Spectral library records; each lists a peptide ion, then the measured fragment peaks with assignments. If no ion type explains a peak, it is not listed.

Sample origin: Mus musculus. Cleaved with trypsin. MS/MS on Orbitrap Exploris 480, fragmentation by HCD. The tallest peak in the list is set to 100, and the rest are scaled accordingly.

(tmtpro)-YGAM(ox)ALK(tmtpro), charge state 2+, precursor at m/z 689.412
136.077   3 immonium Y;
305.216   18 tag ion;
440.286   36 a1;
451.323   37 y1;
468.281   18 b1;
497.308   14 a2;
564.408   24 y2;
635.445   13 y3;
657.412   100 parent-CH4SO++;
679.378   11 b4-CH4SO;
743.375   5 b4;
750.416   29 b5-CH4SO;
786.418   2 a5;
814.414   8 b5;
846.543   13 y6-CH4SO;
863.500   19 b6-CH4SO;
910.544   3 y6;
927.501   4 b6
ID confidence: high

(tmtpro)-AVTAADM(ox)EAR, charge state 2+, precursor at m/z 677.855
158.093   9 y1-NH3;
175.120   29 y1;
229.131   10 y2-NH3;
246.158   25 y2;
305.216   13 tag ion;
348.259   12 a1;
376.254   19 b1;
458.238   42 y4-CH4SO;
522.238   11 y4;
576.373   11 b3;
629.395   8 b4-H2O;
645.856   100 parent-CH4SO++;
647.409   14 b4;
718.447   12 b5;
816.394   7 y8-CH4SO;
833.475   20 b6;
915.458   10 y9-CH4SO
ID confidence: very high

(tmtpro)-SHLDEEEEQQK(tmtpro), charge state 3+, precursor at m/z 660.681
229.120   8 internal LD;
231.099   7 internal EE-CO;
241.084   15 internal EE-H2O;
245.078   11 internal DE;
259.094   12 internal EE;
265.159   18 b2++;
281.682   10 y2-NH3++;
305.216   17 tag ion;
321.700   6 b3++;
374.121   9 internal DEE;
379.214   100 b4++;
388.138   6 internal EEE;
392.249   24 b1;
443.736   61 b5++;
451.323   84 y1;
499.253   7 b6-H2O++;
501.314   20 a2;
508.258   67 b6++;
511.297   11 b2-H2O;
529.309   85 b2;
561.370   6 y2-H2O;
562.356   28 y2-NH3;
563.773   7 b7-H2O++;
572.779   44 b7++;
579.383   45 y2;
614.398   7 a3;
637.301   11 b8++;
642.393   15 b3;
690.415   20 y3-NH3;
707.442   20 y3;
757.420   18 b4;
836.486   12 y4;
886.464   17 b5;
987.514   6 a6;
1015.510   15 b6;
1144.551   9 b7
ID confidence: very high

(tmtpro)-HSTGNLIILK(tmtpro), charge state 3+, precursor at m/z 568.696
265.158   4 b2++;
305.216   32 tag ion;
306.677   5 b3-H2O++;
335.188   7 b4-H2O++;
344.193   8 b4++;
392.210   6 b5-H2O++;
401.215   100 b5++;
414.281   4 a1;
442.276   15 b1;
448.753   4 b6-H2O++;
451.323   64 y1;
457.758   44 b6++;
529.310   7 b2;
564.408   42 y2;
677.493   31 y3;
790.578   8 y4;
801.423   23 b5;
914.509   10 b6
ID confidence: very high

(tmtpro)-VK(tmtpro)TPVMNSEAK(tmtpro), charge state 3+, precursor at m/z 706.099
305.216   62 tag ion;
376.290   16 a1;
404.285   39 b1;
451.323   100 y1;
469.323   37 b3++;
522.361   68 y2;
567.385   30 b5++;
632.906   22 b6++;
651.404   27 y3;
689.930   18 b7++;
700.426   12 parent-NH3+++;
738.436   42 y4;
797.967   12 b9++;
836.592   9 b2;
852.480   35 y5;
937.638   14 b3;
983.520   35 y6;
1133.762   10 b5;
1179.646   54 y8;
1280.697   11 y9
ID confidence: very high